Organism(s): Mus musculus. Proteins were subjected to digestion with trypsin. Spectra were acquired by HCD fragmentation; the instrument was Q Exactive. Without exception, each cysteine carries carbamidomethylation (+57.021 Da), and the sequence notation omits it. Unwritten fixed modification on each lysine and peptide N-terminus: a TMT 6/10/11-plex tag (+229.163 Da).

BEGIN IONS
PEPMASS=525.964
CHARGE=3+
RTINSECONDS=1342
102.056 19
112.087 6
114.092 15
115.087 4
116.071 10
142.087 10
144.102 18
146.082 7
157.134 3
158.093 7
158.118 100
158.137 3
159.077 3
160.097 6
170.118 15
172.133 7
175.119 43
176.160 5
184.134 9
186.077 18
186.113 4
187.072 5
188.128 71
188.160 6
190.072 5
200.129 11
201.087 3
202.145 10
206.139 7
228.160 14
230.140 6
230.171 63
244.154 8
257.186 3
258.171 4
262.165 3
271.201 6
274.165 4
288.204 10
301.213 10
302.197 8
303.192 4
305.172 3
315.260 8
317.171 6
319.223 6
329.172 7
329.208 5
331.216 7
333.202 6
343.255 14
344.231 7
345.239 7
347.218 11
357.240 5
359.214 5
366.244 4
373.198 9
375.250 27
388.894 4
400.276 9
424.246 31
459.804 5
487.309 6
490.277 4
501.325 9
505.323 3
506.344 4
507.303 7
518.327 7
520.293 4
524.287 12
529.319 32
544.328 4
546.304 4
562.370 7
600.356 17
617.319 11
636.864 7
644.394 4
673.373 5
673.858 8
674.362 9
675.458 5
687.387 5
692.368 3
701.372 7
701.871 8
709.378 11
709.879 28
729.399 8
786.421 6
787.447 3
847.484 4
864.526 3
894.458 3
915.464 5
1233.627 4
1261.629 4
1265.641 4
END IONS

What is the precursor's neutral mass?
Subtract 1.00728 from the m/z and multiply the result by 3: 1574.870 Da.

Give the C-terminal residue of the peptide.
The residue is arginine (R).

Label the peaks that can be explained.
102.056 (imm(E)), 112.087 (imm(R-17)), 158.093 (y1-17), 175.119 (y1), 230.171 (whole tag), 315.260 (a1), 331.216 (y3^2), 343.255 (b1), 400.276 (b2), 424.246 (y5^2), 501.325 (a3), 520.293 (precursor-17^3), 524.287 (y7^2), 529.319 (b3), 544.328 (GEK internal), 600.356 (b4), 617.319 (y9^2), 636.864 (b8^2), 644.394 (y3-17), 673.373 (EGEK internal), 729.399 (b5), 786.421 (b6), 847.484 (y5), 915.464 (b7), 1233.627 (y9)

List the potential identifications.
1. LGEAEGEKER (99%)

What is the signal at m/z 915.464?
m/z 915.464 is due to b7, that is, the first 7 residues (LGEAEGE), charge 1+.